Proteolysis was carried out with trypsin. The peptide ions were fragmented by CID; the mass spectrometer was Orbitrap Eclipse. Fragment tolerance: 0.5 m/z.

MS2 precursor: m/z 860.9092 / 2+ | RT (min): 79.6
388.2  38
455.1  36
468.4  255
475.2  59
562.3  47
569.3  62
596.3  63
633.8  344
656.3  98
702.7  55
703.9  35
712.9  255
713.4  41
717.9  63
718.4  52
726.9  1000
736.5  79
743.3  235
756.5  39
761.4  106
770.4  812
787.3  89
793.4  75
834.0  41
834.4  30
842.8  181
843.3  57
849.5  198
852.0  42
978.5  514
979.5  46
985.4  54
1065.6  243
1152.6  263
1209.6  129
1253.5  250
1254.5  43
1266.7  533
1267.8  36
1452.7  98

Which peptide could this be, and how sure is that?
1) (tmtpro)-YGPNLESSGGWSY [firm]

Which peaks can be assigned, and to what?
- y3, 455.1
- b1, 468.4
- y5, 569.3
- y6, 656.3
- b4-18, 718.4
- b4, 736.5
- y7, 743.3
- b5, 849.5
- p-18(2+), 852.0
- b6, 978.5
- b6 M+1, 979.5
- y9, 985.4
- b7, 1065.6
- b8, 1152.6
- b9, 1209.6
- y12, 1253.5
- y12 M+1, 1254.5
- b10, 1266.7
- b10 M+1, 1267.8
- b11, 1452.7

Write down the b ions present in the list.
b1, b4, b5, b6, b7, b8, b9, b10 and b11.